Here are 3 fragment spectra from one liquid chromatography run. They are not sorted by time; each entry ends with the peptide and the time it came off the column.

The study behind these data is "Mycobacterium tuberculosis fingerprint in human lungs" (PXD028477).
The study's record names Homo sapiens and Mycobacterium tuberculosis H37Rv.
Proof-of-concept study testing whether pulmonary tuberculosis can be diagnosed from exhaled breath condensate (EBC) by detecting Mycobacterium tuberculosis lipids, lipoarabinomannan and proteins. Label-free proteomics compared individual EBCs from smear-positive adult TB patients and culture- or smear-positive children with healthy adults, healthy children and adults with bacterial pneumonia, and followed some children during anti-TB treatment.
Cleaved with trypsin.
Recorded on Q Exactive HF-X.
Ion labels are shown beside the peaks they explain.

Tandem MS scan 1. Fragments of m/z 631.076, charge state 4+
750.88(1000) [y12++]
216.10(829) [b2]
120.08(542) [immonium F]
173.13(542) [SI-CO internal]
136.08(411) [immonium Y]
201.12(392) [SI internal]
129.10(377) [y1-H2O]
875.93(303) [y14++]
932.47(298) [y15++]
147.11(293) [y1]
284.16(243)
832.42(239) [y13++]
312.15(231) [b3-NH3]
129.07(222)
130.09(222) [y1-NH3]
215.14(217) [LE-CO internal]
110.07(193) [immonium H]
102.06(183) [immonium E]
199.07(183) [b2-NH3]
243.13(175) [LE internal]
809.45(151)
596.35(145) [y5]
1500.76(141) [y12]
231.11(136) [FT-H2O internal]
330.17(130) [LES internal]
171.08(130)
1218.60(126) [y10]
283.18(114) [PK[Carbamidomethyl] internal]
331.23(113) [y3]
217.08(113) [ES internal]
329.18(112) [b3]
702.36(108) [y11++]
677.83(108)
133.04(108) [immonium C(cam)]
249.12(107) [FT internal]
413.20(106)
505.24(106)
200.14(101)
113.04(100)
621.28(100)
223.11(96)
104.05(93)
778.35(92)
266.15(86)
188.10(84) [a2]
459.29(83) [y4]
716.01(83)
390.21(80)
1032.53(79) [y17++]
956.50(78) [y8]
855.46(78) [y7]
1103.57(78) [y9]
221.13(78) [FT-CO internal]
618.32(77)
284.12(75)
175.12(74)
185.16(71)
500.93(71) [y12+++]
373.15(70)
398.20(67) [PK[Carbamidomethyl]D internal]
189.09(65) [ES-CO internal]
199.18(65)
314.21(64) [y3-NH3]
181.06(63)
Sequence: TNLESILSYPK[Carbamidomethyl]DFTC[Carbamidomethyl]VHQALK, probability 90%
RT (min): 52.5

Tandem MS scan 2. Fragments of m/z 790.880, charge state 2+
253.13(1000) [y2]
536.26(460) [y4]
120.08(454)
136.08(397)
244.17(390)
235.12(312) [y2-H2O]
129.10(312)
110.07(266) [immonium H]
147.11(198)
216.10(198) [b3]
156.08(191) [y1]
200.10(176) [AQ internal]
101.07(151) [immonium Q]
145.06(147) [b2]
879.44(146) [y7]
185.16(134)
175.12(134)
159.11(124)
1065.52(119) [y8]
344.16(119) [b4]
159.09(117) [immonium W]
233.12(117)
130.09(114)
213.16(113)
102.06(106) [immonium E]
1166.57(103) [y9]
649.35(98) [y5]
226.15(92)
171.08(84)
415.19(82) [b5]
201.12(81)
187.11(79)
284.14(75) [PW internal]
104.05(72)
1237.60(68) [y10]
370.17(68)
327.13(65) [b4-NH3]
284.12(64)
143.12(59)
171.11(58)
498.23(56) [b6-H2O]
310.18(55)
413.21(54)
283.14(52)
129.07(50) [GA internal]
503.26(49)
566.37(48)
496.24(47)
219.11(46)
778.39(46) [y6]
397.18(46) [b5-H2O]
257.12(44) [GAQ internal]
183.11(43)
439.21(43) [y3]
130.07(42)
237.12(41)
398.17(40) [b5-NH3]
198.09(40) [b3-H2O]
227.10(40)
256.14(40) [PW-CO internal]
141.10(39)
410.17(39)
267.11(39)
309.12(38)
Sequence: SGAQATWTELPWPH, probability 99%
RT (min): 60.1

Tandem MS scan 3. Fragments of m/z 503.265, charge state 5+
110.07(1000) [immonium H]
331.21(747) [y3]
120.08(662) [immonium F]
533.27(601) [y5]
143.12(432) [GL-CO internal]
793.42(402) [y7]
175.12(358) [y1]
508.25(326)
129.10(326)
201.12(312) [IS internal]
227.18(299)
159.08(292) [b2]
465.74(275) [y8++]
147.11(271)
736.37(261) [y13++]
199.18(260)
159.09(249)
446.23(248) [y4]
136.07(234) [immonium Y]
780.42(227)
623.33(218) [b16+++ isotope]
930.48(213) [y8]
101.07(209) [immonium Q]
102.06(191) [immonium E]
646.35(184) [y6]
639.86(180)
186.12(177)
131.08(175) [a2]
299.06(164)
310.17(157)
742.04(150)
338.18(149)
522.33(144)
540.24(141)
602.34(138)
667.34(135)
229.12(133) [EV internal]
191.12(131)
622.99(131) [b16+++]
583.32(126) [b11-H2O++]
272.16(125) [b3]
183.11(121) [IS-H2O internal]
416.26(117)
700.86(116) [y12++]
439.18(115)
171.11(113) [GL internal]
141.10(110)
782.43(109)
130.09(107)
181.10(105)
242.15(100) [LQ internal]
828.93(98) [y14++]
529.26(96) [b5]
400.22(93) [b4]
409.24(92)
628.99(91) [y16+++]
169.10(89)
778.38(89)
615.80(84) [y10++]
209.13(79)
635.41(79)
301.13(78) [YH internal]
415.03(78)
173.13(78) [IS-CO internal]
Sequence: TGLQEVEVK[Carbamidomethyl]AAVYHHFISDGVR, probability 90%
RT (min): 40.2